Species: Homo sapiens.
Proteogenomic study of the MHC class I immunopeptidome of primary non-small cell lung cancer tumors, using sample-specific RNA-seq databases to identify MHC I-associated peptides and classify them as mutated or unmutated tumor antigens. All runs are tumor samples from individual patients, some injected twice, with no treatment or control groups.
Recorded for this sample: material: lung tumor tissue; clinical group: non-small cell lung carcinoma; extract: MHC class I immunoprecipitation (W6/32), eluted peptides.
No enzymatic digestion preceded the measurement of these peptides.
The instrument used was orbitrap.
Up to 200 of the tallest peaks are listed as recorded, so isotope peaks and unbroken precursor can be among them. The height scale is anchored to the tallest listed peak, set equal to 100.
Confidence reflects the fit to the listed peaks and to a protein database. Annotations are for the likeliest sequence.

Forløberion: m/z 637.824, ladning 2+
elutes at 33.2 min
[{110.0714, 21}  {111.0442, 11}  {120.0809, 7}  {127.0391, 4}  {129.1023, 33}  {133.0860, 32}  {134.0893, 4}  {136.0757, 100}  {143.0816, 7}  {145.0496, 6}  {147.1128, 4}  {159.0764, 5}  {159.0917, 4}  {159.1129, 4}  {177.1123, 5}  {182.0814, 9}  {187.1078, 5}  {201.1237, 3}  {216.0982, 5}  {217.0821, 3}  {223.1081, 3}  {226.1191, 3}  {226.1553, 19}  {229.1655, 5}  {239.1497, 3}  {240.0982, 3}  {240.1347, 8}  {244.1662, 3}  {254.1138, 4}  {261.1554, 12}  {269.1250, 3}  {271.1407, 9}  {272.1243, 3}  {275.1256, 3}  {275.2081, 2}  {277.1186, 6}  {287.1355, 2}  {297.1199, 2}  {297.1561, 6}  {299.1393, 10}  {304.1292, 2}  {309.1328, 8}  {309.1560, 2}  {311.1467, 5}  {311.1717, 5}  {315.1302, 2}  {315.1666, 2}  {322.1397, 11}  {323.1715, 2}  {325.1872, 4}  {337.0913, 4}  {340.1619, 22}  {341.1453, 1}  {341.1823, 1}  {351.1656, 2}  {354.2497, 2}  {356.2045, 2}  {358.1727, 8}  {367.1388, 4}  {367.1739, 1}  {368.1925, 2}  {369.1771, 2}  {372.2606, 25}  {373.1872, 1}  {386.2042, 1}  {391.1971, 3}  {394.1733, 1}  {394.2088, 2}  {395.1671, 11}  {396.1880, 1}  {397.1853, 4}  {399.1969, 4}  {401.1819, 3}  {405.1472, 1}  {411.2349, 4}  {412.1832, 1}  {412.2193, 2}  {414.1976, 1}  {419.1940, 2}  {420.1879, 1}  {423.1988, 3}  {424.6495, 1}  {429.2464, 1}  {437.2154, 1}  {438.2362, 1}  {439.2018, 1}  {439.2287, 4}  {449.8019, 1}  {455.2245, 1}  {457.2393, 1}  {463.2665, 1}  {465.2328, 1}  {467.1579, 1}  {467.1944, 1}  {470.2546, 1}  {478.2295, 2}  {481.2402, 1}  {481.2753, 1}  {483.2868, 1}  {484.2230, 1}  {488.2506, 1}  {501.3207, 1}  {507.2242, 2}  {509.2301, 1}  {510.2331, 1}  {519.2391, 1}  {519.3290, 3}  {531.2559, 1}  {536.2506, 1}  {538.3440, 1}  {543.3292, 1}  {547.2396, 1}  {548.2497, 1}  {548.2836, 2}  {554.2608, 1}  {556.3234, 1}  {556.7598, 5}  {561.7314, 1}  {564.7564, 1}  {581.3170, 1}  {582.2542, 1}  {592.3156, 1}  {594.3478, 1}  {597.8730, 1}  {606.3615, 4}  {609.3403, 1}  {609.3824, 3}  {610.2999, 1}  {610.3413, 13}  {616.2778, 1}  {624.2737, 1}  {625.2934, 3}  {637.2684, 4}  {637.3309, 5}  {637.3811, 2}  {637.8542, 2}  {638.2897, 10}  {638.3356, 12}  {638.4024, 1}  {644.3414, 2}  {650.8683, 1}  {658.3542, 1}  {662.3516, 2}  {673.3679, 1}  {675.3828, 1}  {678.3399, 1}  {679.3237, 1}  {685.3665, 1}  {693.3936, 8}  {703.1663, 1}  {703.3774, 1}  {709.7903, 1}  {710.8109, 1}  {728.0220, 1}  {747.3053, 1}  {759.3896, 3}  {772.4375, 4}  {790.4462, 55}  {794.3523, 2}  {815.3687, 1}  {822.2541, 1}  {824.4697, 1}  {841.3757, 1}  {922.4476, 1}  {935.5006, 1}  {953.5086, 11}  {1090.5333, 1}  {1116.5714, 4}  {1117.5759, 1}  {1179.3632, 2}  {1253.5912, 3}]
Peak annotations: 147.1128 -> y1 +K | 275.2081 -> y2 +K | 372.2606 -> y3 +P | 519.3290 -> y4 +F | 606.3615 -> y5 +S | 693.3936 -> y6 +S | 790.4462 -> y7 +P | 953.5086 -> y8 +Y | 1116.5714 -> y9 +Y | 159.0764 -> b2 +SA | 322.1397 -> b3 +Y | 582.2542 -> b5 +YP | 129.1023 -> y1-H2O | 354.2497 -> y3-H2O | 501.3207 -> y4-H2O | 675.3828 -> y6-H2O | 772.4375 -> y7-H2O | 935.5006 -> y8-H2O | 304.1292 -> b3-H2O | 467.1944 -> b4-H2O | 554.2608 -> a5 | 254.1138 -> internal PSS-H2O | 272.1243 -> internal PSS | 419.1940 -> internal PSSF | 644.3414 -> internal PSSFPK | 120.0809 -> immonium F | 136.0757 -> immonium Y | 1117.5759 -> y9+i
Proposed sequence: SAYYPSSFPKK (very high, 99%)
Modifications: none
Calculated mass: 1273.6343 Da
Bonds covered: 9 of 10
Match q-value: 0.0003
From protein: Transmembrane protein 119 (TMEM119, Q4V9L6)
Location: 125-135
Residues the ladder does not order: S1-A2